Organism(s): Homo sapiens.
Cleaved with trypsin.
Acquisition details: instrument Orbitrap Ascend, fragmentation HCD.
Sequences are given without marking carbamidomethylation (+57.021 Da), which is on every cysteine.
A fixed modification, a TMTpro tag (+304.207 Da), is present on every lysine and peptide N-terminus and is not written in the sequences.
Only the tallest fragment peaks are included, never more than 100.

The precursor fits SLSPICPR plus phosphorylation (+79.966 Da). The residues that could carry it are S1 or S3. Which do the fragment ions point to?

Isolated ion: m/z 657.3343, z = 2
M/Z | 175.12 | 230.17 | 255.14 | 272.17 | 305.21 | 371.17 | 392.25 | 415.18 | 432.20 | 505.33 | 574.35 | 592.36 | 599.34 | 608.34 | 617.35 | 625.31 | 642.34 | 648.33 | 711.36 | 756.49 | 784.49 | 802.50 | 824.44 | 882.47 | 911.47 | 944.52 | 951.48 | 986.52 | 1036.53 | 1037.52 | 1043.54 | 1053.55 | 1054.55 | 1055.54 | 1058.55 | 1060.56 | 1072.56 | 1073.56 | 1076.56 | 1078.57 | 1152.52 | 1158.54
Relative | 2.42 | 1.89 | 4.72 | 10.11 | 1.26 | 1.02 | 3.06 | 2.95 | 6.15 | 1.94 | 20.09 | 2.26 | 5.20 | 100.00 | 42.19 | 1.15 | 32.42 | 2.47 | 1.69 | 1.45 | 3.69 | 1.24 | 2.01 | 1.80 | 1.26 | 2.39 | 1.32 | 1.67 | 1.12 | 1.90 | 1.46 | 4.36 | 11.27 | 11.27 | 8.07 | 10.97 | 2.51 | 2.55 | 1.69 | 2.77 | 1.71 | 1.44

SLS(+79.97)PICPR, modified at S3. When tested against b1 at 392.25 and b2 at 505.33, the placement at S3 holds and the placement at S1 does not.

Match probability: 99%
Annotation:
175.12	y1
272.17	y2
432.20	y3
642.34	y5
392.25	b1
505.33	b2
882.47	b5
255.14	y2-17
415.18	y3-17
625.31	y5-17
711.36	y6-98
824.44	y7-98
574.35	b3-98
784.49	b5-98
944.52	b6-98
608.34	prec-98(2+)
648.33	prec-18(2+)
371.17	internal PIC
305.21	whole tag